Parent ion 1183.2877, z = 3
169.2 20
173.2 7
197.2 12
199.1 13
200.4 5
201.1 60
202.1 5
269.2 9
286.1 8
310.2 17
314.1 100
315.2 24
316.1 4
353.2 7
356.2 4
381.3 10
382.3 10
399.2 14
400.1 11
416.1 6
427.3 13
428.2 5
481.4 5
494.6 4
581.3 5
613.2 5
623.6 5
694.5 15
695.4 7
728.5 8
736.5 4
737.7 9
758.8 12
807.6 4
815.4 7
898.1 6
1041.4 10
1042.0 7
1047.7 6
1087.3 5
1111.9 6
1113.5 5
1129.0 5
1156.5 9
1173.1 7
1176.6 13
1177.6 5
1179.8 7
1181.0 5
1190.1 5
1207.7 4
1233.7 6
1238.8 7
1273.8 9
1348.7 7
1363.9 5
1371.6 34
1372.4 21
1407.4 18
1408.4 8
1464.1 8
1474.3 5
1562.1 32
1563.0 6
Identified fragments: 314.1 b3, 201.1 b2, 1371.6 y27(2+), 399.2 y4-NH3 or a4, 427.3 b4, 1041.4 y31(3+), 1156.5 y23(2+), 728.5 y8, 286.1 a3, 173.2 a2, 1047.7 y11, 1233.7 y13, 416.1 y4, 428.2 b4+i, 623.6 b6, 807.6 b8, 736.5 b7
Candidates, best first:
- AELIPVLAPVAYGEDGKTYNVNADTFAGAIAGALR | 90%
Mods: none
Elemental formula: C160H251N41O50
Calculated monoisotopic mass: 3546.8358 Da
Mass error: +1.5 ppm
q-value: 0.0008
Protein match: Acetylglutamate kinase (argB, A0A1P8QUI4)
Residues: 176-210
Species: Methylorubrum extorquens
Neutral mass: 3546.841 Da

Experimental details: This sample is of Methylorubrum extorquens PA1 origin. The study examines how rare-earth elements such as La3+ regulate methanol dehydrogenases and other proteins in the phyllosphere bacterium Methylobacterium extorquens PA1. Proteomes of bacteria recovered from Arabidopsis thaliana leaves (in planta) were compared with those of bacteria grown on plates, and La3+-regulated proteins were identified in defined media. Cells lysed in 8 M urea by sonication, reduced with TCEP, alkylated with iodoacetamide, trypsin-digested, C18-desalted; nanoLC on a 50 cm EASY-Spray C18 column, Orbitrap Fusion DDA top-speed with HCD and ion-trap MS2. Sample details: strain: PA1; material: bacterial cells. Protease for the digest: trypsin. Tandem mass spectra were obtained on Orbitrap Fusion by means of HCD fragmentation. MS2 resolution: low (0.5 m/z tolerance).